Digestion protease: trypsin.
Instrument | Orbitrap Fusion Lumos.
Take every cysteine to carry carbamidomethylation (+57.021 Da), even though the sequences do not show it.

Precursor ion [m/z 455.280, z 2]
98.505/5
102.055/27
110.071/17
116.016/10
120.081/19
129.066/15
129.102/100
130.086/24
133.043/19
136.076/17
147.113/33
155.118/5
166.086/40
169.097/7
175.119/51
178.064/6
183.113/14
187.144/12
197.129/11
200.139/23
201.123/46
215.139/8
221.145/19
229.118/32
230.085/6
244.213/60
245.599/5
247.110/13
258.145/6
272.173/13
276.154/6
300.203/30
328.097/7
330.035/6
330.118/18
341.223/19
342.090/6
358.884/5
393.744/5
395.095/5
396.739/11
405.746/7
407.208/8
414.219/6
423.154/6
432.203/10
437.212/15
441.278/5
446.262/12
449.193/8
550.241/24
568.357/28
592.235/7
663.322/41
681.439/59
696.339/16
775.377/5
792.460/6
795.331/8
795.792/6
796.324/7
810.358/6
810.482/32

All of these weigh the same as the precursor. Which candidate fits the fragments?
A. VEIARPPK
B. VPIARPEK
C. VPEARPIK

Candidate A. b and y ions with a match: 7 for A, 5 for B and 4 for C.

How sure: confident, 98%
Fragment matches: 102.055 [immonium E], 129.102 [y1-18], 130.086 [y1-17], 147.113 [y1], 201.123 [a2], 229.118 [b2], 341.223 [y3], 396.739 [y7-18(2+)], 405.746 [y7(2+)], 568.357 [y5], 681.439 [y6], 810.482 [y7]